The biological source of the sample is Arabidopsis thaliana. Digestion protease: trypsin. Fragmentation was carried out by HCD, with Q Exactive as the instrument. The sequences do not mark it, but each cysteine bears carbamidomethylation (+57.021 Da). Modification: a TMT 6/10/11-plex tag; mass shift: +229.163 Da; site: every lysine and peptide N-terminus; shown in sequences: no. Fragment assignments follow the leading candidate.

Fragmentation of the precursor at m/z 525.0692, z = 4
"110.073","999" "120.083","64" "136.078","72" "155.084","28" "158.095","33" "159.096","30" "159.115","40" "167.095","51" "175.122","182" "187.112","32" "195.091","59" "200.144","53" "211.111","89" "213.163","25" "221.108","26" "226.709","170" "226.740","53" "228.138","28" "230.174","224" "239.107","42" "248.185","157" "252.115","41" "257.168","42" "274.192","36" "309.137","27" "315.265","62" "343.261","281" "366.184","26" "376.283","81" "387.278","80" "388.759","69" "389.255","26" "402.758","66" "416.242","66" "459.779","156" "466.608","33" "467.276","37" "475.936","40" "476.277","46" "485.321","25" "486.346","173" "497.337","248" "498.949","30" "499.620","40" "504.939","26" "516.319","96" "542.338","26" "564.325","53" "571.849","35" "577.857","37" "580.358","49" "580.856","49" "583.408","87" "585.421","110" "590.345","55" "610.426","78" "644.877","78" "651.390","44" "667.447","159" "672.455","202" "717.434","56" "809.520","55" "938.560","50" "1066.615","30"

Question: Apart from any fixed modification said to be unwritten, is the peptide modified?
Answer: None to report.

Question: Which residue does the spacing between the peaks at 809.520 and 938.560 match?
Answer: The interval measures 129.040 and matches glutamate (E), residue mass 129.043.

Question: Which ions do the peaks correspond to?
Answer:
y1	175.122
y2	274.192
y3	387.278
y4	486.346
y5	585.421
y6	672.455
y7	809.520
y8	938.560
y9	1066.615
y10^2+	590.345
b1	343.261
b3	497.337
b4	610.426
b5	667.447
b6^2+	402.758
b7^2+	459.779
b8^2+	516.319
b9^2+	580.358
b10^2+	644.877
b11^3+	475.936
b12^3+	504.939
y1-NH3	158.095
y2-NH3	257.168
b9-NH3^2+	571.849
a1	315.265
internal-PG	155.084
internal-SV-CO	159.115
internal-GH-CO	167.095
internal-SV	187.112
internal-GH	195.091
internal-NL-CO	200.144
internal-VL	213.163
internal-NL	228.138
internal-HN	252.115
internal-GHN	309.137
immonium H	110.073
tag ion	230.174
b11^3+ M+1	476.277
b9^2+ M+1	580.856

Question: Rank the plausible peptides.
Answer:
1. IPGIGHNLQEHSVVLVR (99%)

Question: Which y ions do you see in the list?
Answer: y1, y2, y3, y4, y5, y6, y7, y8, y9 and y10.

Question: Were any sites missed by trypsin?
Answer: No, none.

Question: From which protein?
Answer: Small ribosomal subunit protein uS12cz/uS12cy (rps12-A, P62126), residues 67 to 83; number of other genes with the same peptide: 1.

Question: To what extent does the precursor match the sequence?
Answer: m/z (calc) = 525.0587; error = +20.0 ppm.